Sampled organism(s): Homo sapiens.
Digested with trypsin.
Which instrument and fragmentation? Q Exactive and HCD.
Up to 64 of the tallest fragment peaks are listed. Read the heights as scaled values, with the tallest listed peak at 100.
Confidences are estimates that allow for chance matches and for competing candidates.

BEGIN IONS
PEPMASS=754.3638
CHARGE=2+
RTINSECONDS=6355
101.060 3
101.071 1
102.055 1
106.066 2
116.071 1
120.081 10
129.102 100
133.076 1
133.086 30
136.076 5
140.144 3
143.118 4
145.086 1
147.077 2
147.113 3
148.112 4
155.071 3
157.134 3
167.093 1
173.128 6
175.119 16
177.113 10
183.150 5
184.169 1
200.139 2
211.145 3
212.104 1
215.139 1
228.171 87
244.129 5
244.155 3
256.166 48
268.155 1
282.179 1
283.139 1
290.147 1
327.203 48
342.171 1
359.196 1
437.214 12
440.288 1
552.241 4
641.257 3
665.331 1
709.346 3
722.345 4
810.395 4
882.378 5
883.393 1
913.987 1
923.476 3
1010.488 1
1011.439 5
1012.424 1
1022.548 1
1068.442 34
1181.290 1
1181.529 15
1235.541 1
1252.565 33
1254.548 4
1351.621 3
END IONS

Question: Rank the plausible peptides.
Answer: [Carbamidomethyl]-VVAIGEC[Carbamidomethyl]GLDFDR (fairly high)

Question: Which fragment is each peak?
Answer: 102.055: Imm-E; 120.081: Imm-F; 129.102: a1; 175.119: y1; 228.171: a2; 256.166: b2; 290.147: y2; 327.203: b3; 437.214: y3; 440.288: b4; 552.241: y4; 665.331: y5; 722.345: y6; 882.378: y7; 1068.442: y9; 1181.529: y10; 1235.541: y11-NH3; 1252.565: y11; 1351.621: y12

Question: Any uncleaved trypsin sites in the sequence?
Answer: No missed sites.

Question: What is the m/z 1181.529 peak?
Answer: The m/z 1181.529 peak is y10, meaning the last 10 residues (IGECGLDFDR), charge 1+.

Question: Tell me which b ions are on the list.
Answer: b2, b3 and b4.

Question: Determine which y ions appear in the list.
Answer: y1, y2, y3, y4, y5, y6, y7, y9, y10, y11 and y12.